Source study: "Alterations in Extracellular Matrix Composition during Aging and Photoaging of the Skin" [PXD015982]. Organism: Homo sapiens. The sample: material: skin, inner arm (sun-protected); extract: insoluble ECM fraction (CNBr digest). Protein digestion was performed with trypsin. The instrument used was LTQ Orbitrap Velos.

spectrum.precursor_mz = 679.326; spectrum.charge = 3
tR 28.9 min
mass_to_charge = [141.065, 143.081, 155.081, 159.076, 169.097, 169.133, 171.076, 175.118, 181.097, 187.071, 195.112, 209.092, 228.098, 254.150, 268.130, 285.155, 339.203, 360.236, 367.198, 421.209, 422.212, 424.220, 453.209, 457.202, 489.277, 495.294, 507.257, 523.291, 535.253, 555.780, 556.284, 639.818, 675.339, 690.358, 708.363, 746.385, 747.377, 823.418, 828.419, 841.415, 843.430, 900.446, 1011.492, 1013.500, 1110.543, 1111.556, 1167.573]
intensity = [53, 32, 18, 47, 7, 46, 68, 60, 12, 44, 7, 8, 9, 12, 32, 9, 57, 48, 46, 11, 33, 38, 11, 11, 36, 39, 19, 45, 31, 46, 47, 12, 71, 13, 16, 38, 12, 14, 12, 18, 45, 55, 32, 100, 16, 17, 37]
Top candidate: GEP(ox)GP(ox)VGVQGP(ox)P(ox)GPAGEEGKR
Probability: 35%
Other possibilities: other, probability 65%
Observed mass: 2034.956 Da
Peak identities: 159.076 is a2 | 175.118 is y1 | 187.071 is b2 | 268.130 is int. P(ox)GP | 285.155 is int. GVQ | 360.236 is y3 | 422.212 is y8++ | 489.277 is y4 | 507.257 is y10++ | 675.339 is y6 | 746.385 is y7 | 843.430 is y8 | 900.446 is y9 | 1013.500 is y10